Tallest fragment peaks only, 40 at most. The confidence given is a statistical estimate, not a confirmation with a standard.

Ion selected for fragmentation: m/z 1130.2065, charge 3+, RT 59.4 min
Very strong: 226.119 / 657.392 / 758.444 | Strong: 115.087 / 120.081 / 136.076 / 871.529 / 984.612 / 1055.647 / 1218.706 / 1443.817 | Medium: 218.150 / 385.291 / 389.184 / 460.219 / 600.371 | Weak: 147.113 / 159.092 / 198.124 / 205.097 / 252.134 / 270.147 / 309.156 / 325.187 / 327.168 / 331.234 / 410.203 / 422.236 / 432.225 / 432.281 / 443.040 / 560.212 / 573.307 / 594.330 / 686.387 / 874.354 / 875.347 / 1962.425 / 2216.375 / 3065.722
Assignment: FGSNGNWETEGKSDYEGSPQYALITGPATLAK
Probability correct: 0.90
PTMs: none | Molecular formula: C150H222N38O52 | Theoretical neutral mass: 3387.5895 Da | Precursor mass error: +2.4 ppm | Intensity explained: 84% | Bond coverage: 13 of 31 | Observed mass: 3387.598 Da | Order not fixed by the main ion series: F1-G2, S3-S18, P19-Q20, P27-A28
Annotation: F immonium (120.081), Y immonium (136.076), y1 (147.113), W immonium (159.092), internal-PQ-CO (198.124), b2 (205.097), y2 (218.150), internal-PQ (226.119), internal-PAT-H2O (252.134), internal-PAT (270.147), internal-TGPA (327.168), y3 (331.234), internal-PQY (389.184), y4 (432.281), internal-PQYA (460.219), b6-NH3 (560.212), internal-PQYAL (573.307), y6 (600.371), y7 (657.392), internal-PQYALI (686.387), y8 (758.444), y9 (871.529), b8-H2O (874.354), y10 (984.612), y11 (1055.647), y12 (1218.706), y14 (1443.817)

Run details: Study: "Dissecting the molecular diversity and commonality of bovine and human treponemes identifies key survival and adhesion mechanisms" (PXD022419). Sample conditions: material: cell pellet. Protease used: trypsin. Acquisition instrument: Q Exactive.